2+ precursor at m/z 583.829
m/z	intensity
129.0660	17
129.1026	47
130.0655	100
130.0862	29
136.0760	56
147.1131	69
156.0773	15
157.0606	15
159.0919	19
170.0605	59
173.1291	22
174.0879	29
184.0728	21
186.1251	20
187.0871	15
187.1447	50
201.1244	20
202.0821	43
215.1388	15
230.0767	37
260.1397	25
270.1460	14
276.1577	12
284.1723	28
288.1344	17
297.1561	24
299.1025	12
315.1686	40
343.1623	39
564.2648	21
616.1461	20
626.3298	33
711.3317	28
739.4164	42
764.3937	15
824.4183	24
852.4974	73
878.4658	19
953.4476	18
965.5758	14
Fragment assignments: y7 at 852.4974, y1 at 147.1131, y1-H2O at 129.1026, b2 at 202.0821, y6 at 739.4164, b3 at 315.1686, internal-IND at 343.1623, y5 at 626.3298, a2 at 174.0879, y1-NH3 at 130.0862, y2 at 284.1723, b3-H2O at 297.1561, b2-H2O at 184.0728, y8 at 965.5758
First choice: NSILINDLHK (prob. 99%)
PTMs: none | Monoisotopic mass: 1165.6455 Da | Share of listed intensity explained: 44% | Backbone bonds with an ion: 6 of 9 | Precursor neutral mass: 1165.643 Da | Peptide ends: one end was not made by the enzyme

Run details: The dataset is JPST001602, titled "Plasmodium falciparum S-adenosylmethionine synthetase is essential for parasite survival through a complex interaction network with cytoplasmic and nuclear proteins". Enzyme used for proteolysis: trypsin. The technique used to fragment the peptides was HCD.